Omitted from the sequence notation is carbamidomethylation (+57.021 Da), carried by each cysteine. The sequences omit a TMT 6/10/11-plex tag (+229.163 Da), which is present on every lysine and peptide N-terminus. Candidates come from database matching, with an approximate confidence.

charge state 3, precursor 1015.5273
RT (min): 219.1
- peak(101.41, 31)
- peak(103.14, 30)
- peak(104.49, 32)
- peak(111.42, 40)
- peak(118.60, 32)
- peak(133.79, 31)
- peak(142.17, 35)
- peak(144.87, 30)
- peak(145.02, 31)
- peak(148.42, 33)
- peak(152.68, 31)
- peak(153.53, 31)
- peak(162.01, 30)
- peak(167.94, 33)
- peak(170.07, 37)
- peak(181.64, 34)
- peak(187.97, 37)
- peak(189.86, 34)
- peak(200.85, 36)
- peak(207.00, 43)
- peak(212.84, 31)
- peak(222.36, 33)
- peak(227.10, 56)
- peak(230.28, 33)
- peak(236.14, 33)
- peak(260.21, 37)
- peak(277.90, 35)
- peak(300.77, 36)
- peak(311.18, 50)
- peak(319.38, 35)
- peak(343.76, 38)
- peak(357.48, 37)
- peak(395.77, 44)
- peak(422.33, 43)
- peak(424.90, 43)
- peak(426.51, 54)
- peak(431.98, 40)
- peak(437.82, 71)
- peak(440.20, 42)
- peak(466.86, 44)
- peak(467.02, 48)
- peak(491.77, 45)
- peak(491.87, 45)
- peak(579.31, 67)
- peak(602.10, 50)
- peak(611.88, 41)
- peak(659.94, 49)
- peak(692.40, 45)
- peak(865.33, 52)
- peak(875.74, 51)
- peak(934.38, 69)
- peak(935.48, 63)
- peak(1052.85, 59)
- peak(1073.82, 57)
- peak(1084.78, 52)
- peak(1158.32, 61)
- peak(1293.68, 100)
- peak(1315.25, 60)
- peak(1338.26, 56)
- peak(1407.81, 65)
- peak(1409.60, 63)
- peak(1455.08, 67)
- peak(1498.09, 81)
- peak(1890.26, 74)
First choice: WYLENVYPESQLPLDYFALGEIR
Estimated probability: 0.60
What each peak is:
b(2): 579.31
b(3): 692.40
b(5): 935.48
y(11): 1293.68

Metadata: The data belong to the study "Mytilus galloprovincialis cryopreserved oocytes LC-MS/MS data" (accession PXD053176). The sample is from Mytilus galloprovincialis. Protein extraction, acetone precipitation, TCEP reduction, iodoacetamide alkylation, trypsin digestion, TMT10plex labelling, multiplexing and pre-fractionation into 8 fractions; LC-ESI-MS/MS on an LTQ Orbitrap Elite. For digestion, trypsin was used. For these measurements the instrument was LTQ Orbitrap Elite.